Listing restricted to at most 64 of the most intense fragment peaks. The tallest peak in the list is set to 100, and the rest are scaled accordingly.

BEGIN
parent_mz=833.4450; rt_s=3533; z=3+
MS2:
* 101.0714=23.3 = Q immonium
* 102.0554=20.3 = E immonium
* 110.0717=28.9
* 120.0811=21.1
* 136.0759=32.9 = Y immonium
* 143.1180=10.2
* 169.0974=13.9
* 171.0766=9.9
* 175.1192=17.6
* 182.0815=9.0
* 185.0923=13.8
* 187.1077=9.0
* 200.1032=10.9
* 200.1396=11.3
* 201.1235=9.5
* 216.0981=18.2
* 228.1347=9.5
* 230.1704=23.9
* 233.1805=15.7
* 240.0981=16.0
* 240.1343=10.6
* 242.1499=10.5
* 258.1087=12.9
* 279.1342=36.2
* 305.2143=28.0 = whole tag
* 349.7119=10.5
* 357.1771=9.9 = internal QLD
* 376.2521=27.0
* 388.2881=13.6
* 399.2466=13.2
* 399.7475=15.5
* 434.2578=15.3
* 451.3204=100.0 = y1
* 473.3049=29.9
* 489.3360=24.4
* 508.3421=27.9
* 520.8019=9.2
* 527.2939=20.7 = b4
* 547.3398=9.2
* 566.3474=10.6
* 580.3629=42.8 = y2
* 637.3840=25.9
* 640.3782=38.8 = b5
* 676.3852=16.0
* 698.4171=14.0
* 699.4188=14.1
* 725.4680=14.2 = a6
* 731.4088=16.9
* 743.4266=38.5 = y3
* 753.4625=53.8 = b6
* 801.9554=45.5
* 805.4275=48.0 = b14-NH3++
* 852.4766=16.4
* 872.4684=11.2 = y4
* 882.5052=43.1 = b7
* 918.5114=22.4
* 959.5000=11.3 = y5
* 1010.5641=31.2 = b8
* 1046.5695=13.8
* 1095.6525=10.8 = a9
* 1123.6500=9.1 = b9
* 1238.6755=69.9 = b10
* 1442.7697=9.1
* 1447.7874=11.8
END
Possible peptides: {"RIQEIIEQLDVTTSEYEK[TMTpro]": 0.99}
Precursor mass error: -4.2 ppm | Bond coverage: 12 of 17 | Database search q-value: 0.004 | Source protein: 60 kDa heat shock protein, mitochondrial (HSPD1, P10809) | Residues: 370-387 | Organism: Homo sapiens | Neutral mass: 2497.313 Da | Order not shown by the fragments: R1-E4, V11-T13

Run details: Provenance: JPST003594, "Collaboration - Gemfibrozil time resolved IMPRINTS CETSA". Sampled organism(s): Homo sapiens. Conditions of this sample: strain: PC3; fraction: 5. The peptides come from proteins digested with trypsin. How were the spectra acquired? On Q Exactive, using HCD.